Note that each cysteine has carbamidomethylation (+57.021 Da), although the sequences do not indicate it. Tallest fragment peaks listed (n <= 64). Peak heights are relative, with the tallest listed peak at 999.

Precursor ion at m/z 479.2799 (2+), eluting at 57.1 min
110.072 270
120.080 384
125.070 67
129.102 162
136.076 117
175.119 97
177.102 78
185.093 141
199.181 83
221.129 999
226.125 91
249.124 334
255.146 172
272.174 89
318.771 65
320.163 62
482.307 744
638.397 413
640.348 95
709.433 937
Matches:
1) TFAGVPIPR, 0.99
Calculated monoisotopic mass: 956.5444 Da; Precursor mass error: +0.9 ppm; Cleavages seen: 5 of 8; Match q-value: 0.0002; Species: Homo sapiens; Observed mass: 956.545 Da; Cleavage: one end was not made by the enzyme
Peaks accounted for: 175.119 [y_1] | 272.174 [y_2] | 482.307 [y_4] | 638.397 [y_6] | 709.433 [y_7] | 249.124 [b_2] | 320.163 [b_3] | 255.146 [y_2-NH3] | 221.129 [a_2] | 120.080 [immonium F]

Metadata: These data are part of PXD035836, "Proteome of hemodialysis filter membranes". This one is from Homo sapiens. Conditions of this sample: material: hemodialysis membrane eluate; clinical group: end stage renal disease; treatment: hemodialysis; extract: chaotropic buffer elution; time: day 9; method: Orbitrap Exploris 480 with FAIMS. Protein digestion was performed with trypsin. Ions fragmented via HCD.